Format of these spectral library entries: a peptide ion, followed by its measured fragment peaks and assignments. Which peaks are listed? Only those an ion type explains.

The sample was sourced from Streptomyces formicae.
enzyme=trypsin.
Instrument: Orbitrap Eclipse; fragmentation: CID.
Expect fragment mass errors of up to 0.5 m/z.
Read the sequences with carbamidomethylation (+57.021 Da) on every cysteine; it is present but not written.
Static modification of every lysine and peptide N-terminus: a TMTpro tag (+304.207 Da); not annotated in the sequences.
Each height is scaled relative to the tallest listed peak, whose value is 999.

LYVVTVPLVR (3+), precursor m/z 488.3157
175.10 / 26 y1
242.64 / 74 y4++
342.68 / 31 y6++
390.24 / 241 a1
392.17 / 83 y7++
431.75 / 999 b5-H2O++
440.72 / 223 b5++
467.36 / 197 y4-NH3
481.27 / 276 b6-H2O++
484.32 / 861 y4
485.19 / 78 y4 iso1
581.33 / 72 b2
582.25 / 12 b2 iso1
583.41 / 100 y5
584.35 / 22 y5 iso1
680.41 / 215 b3
681.40 / 36 b3 iso1
684.47 / 225 y6
779.46 / 80 b4
783.46 / 23 y7
862.54 / 246 b5-H2O
863.48 / 99 b5-H2O iso1
880.50 / 41 b5
979.56 / 12 b6
Assignment confidence: 99%